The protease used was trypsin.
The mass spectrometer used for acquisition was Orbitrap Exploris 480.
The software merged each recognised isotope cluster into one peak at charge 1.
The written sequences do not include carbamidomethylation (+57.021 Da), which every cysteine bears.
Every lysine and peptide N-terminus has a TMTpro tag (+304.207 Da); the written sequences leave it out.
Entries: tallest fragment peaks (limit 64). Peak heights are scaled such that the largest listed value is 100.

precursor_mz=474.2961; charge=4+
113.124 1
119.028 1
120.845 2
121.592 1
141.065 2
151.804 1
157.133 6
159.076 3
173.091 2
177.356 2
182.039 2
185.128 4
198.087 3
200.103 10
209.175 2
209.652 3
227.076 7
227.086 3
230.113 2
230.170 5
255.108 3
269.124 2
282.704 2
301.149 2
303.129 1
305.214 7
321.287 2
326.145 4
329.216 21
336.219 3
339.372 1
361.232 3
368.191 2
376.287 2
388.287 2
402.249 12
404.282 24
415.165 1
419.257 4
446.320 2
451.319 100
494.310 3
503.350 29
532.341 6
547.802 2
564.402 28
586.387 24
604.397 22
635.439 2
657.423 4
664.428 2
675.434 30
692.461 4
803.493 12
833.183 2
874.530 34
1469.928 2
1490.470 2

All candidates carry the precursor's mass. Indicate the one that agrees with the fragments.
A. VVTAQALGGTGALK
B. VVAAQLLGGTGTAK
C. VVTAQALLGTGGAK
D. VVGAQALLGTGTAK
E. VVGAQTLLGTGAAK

A fits best. Ion types: b and y; matched: 11 for A, 3 for B, 7 for C, 3 for D and 3 for E.

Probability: 0.99
Assigned peaks: y1 = 451.319, b6 = 874.530, b4 = 675.434, b2 = 503.350, y2 = 564.402, b3-H2O = 586.387, b1 = 404.282, b3 = 604.397, b5 = 803.493, AQ internal = 200.103, intact tag = 305.214, AL-CO internal = 157.133, b4-H2O = 657.423, AL internal = 185.128, y4 = 692.461, GT internal = 159.076, TA internal = 173.091, y2++ = 282.704, y3 = 635.439, GT-H2O internal = 141.065, TAQ internal = 301.149, TGA internal = 230.113, a1 = 376.287